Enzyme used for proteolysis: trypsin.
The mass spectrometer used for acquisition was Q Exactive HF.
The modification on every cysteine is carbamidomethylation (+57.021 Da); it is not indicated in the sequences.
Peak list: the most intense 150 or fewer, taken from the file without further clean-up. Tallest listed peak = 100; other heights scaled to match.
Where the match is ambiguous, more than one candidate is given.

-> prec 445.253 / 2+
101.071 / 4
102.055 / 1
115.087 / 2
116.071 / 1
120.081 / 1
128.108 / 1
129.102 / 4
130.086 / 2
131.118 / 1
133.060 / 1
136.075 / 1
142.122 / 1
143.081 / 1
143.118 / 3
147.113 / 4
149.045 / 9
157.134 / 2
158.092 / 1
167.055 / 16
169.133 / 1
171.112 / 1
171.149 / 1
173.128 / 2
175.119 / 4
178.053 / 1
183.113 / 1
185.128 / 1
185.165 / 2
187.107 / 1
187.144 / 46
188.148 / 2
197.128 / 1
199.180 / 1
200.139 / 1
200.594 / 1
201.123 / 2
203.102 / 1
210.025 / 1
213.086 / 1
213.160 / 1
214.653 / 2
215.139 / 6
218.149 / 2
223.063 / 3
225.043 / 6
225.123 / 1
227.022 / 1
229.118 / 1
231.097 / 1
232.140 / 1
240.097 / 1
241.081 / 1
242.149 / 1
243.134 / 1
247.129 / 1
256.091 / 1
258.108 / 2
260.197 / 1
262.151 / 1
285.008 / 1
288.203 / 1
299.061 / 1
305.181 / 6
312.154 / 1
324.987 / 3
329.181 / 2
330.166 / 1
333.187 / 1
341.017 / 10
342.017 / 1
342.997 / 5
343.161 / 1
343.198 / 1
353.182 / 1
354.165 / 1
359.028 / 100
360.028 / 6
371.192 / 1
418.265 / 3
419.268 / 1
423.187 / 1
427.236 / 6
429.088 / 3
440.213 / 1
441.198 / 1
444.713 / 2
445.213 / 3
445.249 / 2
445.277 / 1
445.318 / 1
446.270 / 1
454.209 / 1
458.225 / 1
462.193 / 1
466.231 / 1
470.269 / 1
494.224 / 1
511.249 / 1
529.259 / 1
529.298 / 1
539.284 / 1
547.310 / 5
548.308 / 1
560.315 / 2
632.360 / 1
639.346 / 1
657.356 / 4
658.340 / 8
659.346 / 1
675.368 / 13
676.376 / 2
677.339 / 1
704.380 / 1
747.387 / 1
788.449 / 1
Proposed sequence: TLQELSAK
Probability: 99%
Other contenders: none
PTMs: none; Formula: C38H68N10O14; Calculated mass: 888.4916 Da; Share of listed intensity explained: 36%; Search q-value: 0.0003; Precursor neutral mass: 888.491 Da; Residues the ladder does not order: none
Peak annotations: 101.071 [imm. Q], 102.055 [imm. E], 129.102 [y1-H2O], 130.086 [y1-NH3], 147.113 [y1], 187.144 [a2], 188.148 [a2 iso1], 197.128 [b2-H2O], 200.139 [y2-H2O], 201.123 [y2-NH3], 215.139 [b2], 218.149 [y2], 305.181 [y3], 312.154 [int. ELS-H2O], 329.181 [y6-H2O 2+], 330.166 [int. ELS], 343.198 [b3], 353.182 [int. LQE-H2O], 371.192 [int. LQE], 418.265 [y4], 419.268 [y4 iso1], 445.249 [p 2+], 458.225 [int. QELS], 529.298 [y5-H2O], 547.310 [y5], 548.308 [y5 iso1], 657.356 [y6-H2O], 658.340 [y6-NH3], 659.346 [y6-NH3 iso1], 675.368 [y6], 676.376 [y6 iso1], 788.449 [y7]